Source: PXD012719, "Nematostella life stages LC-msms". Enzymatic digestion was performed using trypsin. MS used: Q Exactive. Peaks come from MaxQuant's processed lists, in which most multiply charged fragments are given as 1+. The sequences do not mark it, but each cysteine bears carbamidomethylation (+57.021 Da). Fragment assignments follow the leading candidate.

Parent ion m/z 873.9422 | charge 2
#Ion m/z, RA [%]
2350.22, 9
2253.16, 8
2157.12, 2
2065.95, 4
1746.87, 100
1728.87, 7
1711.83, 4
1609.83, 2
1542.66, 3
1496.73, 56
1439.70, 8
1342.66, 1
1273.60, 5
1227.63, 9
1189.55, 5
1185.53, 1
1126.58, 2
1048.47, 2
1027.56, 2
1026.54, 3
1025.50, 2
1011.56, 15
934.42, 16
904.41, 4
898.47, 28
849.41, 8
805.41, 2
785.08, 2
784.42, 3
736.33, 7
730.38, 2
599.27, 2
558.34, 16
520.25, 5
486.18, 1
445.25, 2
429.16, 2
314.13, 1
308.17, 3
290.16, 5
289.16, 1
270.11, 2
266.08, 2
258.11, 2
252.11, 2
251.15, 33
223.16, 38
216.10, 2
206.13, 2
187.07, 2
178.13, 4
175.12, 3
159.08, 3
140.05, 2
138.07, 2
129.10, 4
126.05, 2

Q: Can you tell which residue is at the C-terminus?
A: R, arginine.

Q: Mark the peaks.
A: 175.12 [y(1) +R], 289.16 [y(3) +GG], 445.25 [y(5) +GV], 558.34 [y(6) +I], 730.38 [y(8) +GD], 898.47 [y(10) +PA], 1011.56 [y(11) +I], 1126.58 [y(12) +D], 1227.63 [y(13) +T], 1342.66 [y(14) +D], 1439.70 [y(15) +P], 1496.73 [y(16) +G], 1609.83 [y(17) +I], 805.41 [y(17)²⁺], 251.15 [b(2) +HI], 308.17 [b(3) +G], 520.25 [b(5) +PD], 736.33 [b(7) +TD], 849.41 [b(8) +I], 1189.55 [b(12)], 290.16 [b(3)-H2O], 223.16 [a(2)], 1746.87 [p], 270.11 [int. GPD], 314.13 [int. PDT], 429.16 [int. PDTD]

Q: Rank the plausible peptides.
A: HIGPDTDIPAGDIGVGGR
Reliability: confident, 99%